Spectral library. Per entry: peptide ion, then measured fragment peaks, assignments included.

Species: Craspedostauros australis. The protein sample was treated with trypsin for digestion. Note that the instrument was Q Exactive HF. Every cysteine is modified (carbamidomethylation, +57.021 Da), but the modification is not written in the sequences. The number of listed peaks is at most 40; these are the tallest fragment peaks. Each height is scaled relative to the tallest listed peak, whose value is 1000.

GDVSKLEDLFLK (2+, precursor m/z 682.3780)
ion 255.232: 1000
ion 129.102: 299 [y1-H2O]
ion 877.500: 173 [y7]
ion 147.113: 154 [y1]
ion 120.081: 120 [F immonium]
ion 1049.556: 118
ion 1120.596: 111
ion 596.352: 94 [y10++]
ion 902.487: 91
ion 216.135: 87
ion 1092.628: 81 [y9]
ion 630.337: 81
ion 260.198: 78 [y2]
ion 546.821: 74 [y9++]
ion 446.271: 71
ion 133.086: 68
ion 272.124: 67 [b3]
ion 844.404: 60 [b8]
ion 198.125: 59
ion 957.476: 57 [b9]
ion 520.353: 56 [y4]
ion 226.119: 54
ion 655.179: 52
ion 787.475: 50
ion 130.087: 50 [y1-NH3]
ion 764.430: 49 [y6]
ion 117.460: 46
ion 337.169: 45
ion 244.129: 42 [a3]
ion 227.201: 41
ion 160.614: 41
ion 151.487: 41
Match confidence: 99%

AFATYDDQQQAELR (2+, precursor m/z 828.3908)
ion 219.113: 1000 [b2]
ion 1102.505: 946 [y9]
ion 191.118: 644 [a2]
ion 1265.584: 644 [y10]
ion 120.081: 493 [F immonium]
ion 616.337: 482 [y5]
ion 288.204: 472 [y2]
ion 773.327: 468
ion 987.481: 459 [y8]
ion 488.283: 420 [y4]
ion 1366.615: 377 [y11]
ion 872.456: 366 [y7]
ion 1266.568: 363
ion 175.119: 347 [y1]
ion 1437.669: 312 [y12]
ion 290.150: 310 [b3]
ion 744.403: 296 [y6]
ion 136.076: 276 [Y immonium]
ion 417.247: 267 [y3]
ion 173.092: 225 [internal-AT]
ion 237.125: 212 [internal-TY-CO]
ion 1438.629: 182
ion 373.190: 173 [b4-H2O]
ion 713.389: 173
ion 757.879: 165
ion 617.350: 157
ion 627.529: 147
ion 265.120: 128 [internal-TY]
ion 391.202: 124 [b4]
ion 258.146: 124
ion 379.070: 123
ion 336.558: 120
Match confidence: 99%

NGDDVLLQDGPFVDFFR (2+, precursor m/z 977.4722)
ion 984.484: 1000 [y8]
ion 1227.566: 597 [y10]
ion 985.512: 518
ion 1340.648: 497 [y11]
ion 1099.528: 494 [y9]
ion 1341.675: 430
ion 469.253: 401 [y3]
ion 1541.752: 348
ion 402.126: 345 [b4]
ion 501.190: 344 [b5]
ion 1280.747: 344
ion 302.566: 336
ion 1453.716: 320 [y12]
ion 603.278: 286
ion 800.209: 278
ion 584.278: 265 [y4]
ion 175.119: 262 [y1]
ion 1887.193: 260
ion 1084.622: 256
ion 156.168: 221
ion 414.033: 216
ion 201.124: 190
Match confidence: 99%